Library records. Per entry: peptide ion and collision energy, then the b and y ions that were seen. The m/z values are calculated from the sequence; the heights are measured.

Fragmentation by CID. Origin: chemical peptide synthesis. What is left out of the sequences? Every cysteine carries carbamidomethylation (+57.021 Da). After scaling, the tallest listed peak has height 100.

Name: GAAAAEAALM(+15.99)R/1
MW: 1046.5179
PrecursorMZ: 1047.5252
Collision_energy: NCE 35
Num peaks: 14
342.177 7 b5
435.238 2 y3
471.220 11 b6
506.276 4 y4
542.257 26 b7
577.313 98 y5
613.294 70 b8
706.355 4 y6
726.378 100 b9
777.392 4 y7
848.429 7 y8
873.413 28 b10
919.467 13 y9
990.504 2 y10

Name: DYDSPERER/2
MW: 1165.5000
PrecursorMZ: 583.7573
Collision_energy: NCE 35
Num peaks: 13
175.119 3 y1
279.098 2 b2
304.162 2 y2
343.683 3 y5(2+)
387.199 100 y6(2+)
394.124 2 b3
444.712 4 y7(2+)
460.263 6 y3
481.157 2 b4
526.244 81 y8(2+)
707.252 1 b6
863.353 1 b7
992.396 7 b8

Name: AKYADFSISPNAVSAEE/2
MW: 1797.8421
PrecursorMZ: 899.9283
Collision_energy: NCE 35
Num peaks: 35
277.103 4 y2
348.140 3 y3
363.203 3 b3
434.240 7 b4
435.172 24 y4
492.245 2 b9(2+)
534.241 14 y5
540.772 3 b10(2+)
549.267 14 b5
597.793 1 b11(2+)
605.278 6 y6
633.312 2 b12(2+)
682.846 2 b13(2+)
696.335 49 b6
719.321 4 y7
726.362 7 b14(2+)
761.880 11 b15(2+)
783.367 14 b7
816.373 100 y8
826.402 44 b16(2+)
864.410 2 y16(2+)
903.405 12 y9
983.483 100 b9
1016.490 10 y10
1080.536 3 b10
1103.521 35 y11
1194.579 8 b11
1250.590 11 y12
1265.616 20 b12
1364.684 79 b13
1365.617 90 y13
1436.654 2 y14
1451.717 12 b14
1522.754 15 b15
1599.717 4 y15

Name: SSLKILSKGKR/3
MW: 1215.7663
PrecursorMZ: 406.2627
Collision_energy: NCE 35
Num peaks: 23
175.071 32 b2
180.621 4 y3(2+)
244.669 7 y4(2+)
288.155 16 b3
303.214 6 y2
321.713 2 b6(2+)
344.727 20 y6(2+)
360.235 70 y3
365.229 14 b7(2+)
401.269 5 y7(2+)
416.250 4 b4
429.276 1 b8(2+)
457.787 4 b9(2+)
465.316 60 y8(2+)
488.330 16 y4
521.835 100 b10(2+)
529.334 30 b5
565.374 28 y10(2+)
575.362 27 y5
642.419 12 b6
688.446 10 y6
729.451 6 b7
801.531 7 y7

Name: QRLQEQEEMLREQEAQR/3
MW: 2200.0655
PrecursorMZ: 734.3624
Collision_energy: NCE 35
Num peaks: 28
285.167 4 b2
374.215 46 y3
458.733 4 y7(2+)
503.257 8 y4
515.275 8 y8(2+)
521.252 4 b8(2+)
526.310 12 b4
580.796 88 y9(2+)
631.316 27 y5
645.317 92 y10(2+)
655.352 27 b5
709.838 15 y11(2+)
721.364 19 b11(2+)
760.358 31 y6
773.868 65 y12(2+)
783.411 8 b6
785.886 15 b12(2+)
838.389 31 y13(2+)
849.915 19 b13(2+)
902.418 23 y14(2+)
912.453 27 b7
914.436 92 b14(2+)
916.460 4 y7
949.955 38 b15(2+)
958.960 100 y15(2+)
1013.984 42 b16(2+)
1041.496 35 b8
1172.536 8 b9

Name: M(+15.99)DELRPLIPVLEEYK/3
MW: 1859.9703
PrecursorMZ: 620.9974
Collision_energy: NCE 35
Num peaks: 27
263.070 2 b2
310.176 10 y2
392.112 3 b3
436.221 20 b7(2+)
439.219 100 y3
492.763 94 b8(2+)
495.779 5 y8(2+)
505.196 2 b4
541.289 9 b9(2+)
552.321 1 y9(2+)
568.261 10 y4
590.823 6 b10(2+)
600.847 6 y10(2+)
647.365 3 b11(2+)
661.297 3 b5
678.898 6 y11(2+)
681.345 20 y5
711.887 1 b12(2+)
735.440 13 y12(2+)
776.408 3 b13(2+)
780.414 8 y6
799.961 12 y13(2+)
857.940 5 b14(2+)
871.434 21 b7
877.467 85 y7
984.518 60 b8
990.551 2 y8

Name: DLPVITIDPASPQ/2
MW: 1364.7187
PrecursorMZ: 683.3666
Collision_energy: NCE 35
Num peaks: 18
244.129 16 y2
326.171 5 b3
331.161 6 y3
425.239 22 b4
499.251 29 y5
538.324 55 b5
614.278 100 y6
639.371 27 b6
727.362 13 y7
752.455 49 b7
828.410 86 y8
867.482 27 b8
941.494 28 y9
964.535 2 b9
1035.572 8 b10
1122.604 27 b11
1137.615 2 y11
1219.657 4 b12

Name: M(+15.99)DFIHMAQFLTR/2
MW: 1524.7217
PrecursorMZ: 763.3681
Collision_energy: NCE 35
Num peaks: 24
263.070 7 b2
276.167 4 y2
389.251 6 y3
410.138 35 b3
495.712 7 b8(2+)
502.261 33 y8(2+)
523.222 7 b4
536.319 15 y4
558.803 7 y9(2+)
632.337 35 y10(2+)
660.281 19 b5
664.378 20 y5
689.850 2 y11(2+)
735.415 69 y6
791.321 13 b6
862.359 9 b7
866.455 61 y7
990.417 7 b8
1003.514 100 y8
1116.598 19 y9
1137.486 7 b9
1250.570 6 b10
1263.667 4 y10
1351.617 2 b11

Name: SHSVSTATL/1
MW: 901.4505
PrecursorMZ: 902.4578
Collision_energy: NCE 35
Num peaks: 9
312.130 6 b3
411.199 12 b4
498.231 11 b5
591.335 5 y6
599.278 20 b6
670.315 100 b7
678.367 8 y7
771.363 93 b8
815.426 1 y8

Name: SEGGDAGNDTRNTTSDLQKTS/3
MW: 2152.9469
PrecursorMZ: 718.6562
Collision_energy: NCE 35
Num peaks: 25
217.082 2 b2
446.152 2 b5
517.189 1 b6
576.335 2 y5
625.820 2 y11(2+)
638.263 2 b13(2+)
676.344 7 y12(2+)
688.253 2 b8
688.787 3 b14(2+)
691.362 3 y6
778.394 4 y7
789.817 3 b16(2+)
790.879 3 y14(2+)
803.280 3 b9
819.390 8 y15(2+)
846.359 4 b17(2+)
854.908 16 y16(2+)
879.442 2 y8
904.328 1 b10
910.388 5 b18(2+)
912.422 5 y17(2+)
940.933 7 y18(2+)
969.443 100 y19(2+)
974.436 9 b19(2+)
1024.959 2 b20(2+)